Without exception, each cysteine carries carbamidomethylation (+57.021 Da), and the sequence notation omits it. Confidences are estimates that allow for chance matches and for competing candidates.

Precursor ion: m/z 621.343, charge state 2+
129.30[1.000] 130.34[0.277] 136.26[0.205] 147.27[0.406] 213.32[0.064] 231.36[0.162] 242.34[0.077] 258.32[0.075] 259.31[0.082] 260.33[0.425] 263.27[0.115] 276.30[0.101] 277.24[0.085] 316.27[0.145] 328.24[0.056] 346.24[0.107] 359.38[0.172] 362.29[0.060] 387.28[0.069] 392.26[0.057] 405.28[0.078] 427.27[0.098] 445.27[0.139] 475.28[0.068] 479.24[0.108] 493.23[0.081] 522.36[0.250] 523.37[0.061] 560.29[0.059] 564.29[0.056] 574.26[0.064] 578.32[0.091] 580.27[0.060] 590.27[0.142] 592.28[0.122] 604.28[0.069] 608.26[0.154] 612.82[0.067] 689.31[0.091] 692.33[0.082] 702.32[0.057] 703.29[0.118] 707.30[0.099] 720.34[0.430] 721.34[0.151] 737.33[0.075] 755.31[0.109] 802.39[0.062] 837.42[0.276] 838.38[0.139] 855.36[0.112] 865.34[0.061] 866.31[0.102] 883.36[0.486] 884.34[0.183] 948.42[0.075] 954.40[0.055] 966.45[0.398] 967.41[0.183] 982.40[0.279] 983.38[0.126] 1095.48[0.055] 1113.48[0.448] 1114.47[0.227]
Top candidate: KFESEVYVLK (very high)
Modified residues: none; Molecular formula: C59H92N12O17; Monoisotopic mass: 1240.6703 Da; Protein: Elongation factor Tu (tuf, Q118Z2)
Assignments: 136.26 Imm-Y; 147.27 y1; 258.32 b2-18; 260.33 y2; 276.30 b2; 359.38 y3; 387.28 b3-18; 405.28 b3; 475.28 b4-17; 522.36 y4; 523.37 y4+i; 692.33 a6; 702.32 b6-18; 703.29 b6-17; 720.34 b6; 721.34 b6+i; 837.42 y7; 838.38 y7+i; 855.36 a7; 865.34 b7-18; 866.31 b7-17; 883.36 b7; 884.34 b7+i; 948.42 y8-18; 954.40 a8; 966.45 y8; 967.41 y8+i; 982.40 b8; 983.38 b8+i; 1113.48 y9; 1114.47 y9+i

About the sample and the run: Sample organism: Trichodesmium erythraeum IMS101. Recorded for this sample: strain: IMS101. Enzymatic digestion was performed using trypsin. Instrument = Orbitrap Fusion. Expect fragment mass errors of up to 0.5 m/z.